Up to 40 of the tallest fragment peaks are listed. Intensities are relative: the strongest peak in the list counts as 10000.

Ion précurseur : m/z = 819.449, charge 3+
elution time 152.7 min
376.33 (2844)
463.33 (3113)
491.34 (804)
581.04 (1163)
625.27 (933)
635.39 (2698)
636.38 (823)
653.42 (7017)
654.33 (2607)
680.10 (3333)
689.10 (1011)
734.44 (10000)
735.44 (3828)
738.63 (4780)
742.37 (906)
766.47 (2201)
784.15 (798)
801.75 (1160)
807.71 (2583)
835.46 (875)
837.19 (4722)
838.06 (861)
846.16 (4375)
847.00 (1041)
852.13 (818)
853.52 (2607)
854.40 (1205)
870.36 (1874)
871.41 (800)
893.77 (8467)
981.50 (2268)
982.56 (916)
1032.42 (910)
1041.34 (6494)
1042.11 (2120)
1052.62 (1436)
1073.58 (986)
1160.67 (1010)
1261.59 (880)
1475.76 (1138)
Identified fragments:
376.33: y1
463.33: y2
491.34: y6 2+
581.04: b8 2+
635.39: b3
653.42: y3
654.33: y3 iso1
680.10: b10-H2O 2+
689.10: b10 2+
734.44: b4
735.44: b4 iso1
738.63: b11 2+
766.47: y4
835.46: y5-H2O
837.19: b13-H2O 2+
846.16: b13 2+
853.52: y5
854.40: y5 iso1
893.77: b14-H2O 2+
981.50: y6
982.56: y6 iso1
1041.34: b16 2+
1073.58: b7
1160.67: b8
1475.76: b11
Putative peptide: (+229.16)-EYLVPELSSEVQSLW(+3.99)SK(+229.16) (90%)
Formula: C106[13C]8H180N22[15N]2O35; Theoretical neutral mass: 2455.3252 Da; Intensity explained: 82%; Cleavages seen: 11 of 16; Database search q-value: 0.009; From protein: Glutamyl-tRNA(Gln) amidotransferase subunit A, mitochondrial (QRSL1, Q9H0R6); Residues: 284-300; Measured neutral mass: 2455.325 Da

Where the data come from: The sample is from Homo sapiens. The sample: fraction: 17. Peptides were generated by digestion with trypsin. Note that the data were acquired on Orbitrap Fusion Lumos with CID fragmentation. MS2 resolution: low (0.5 m/z tolerance).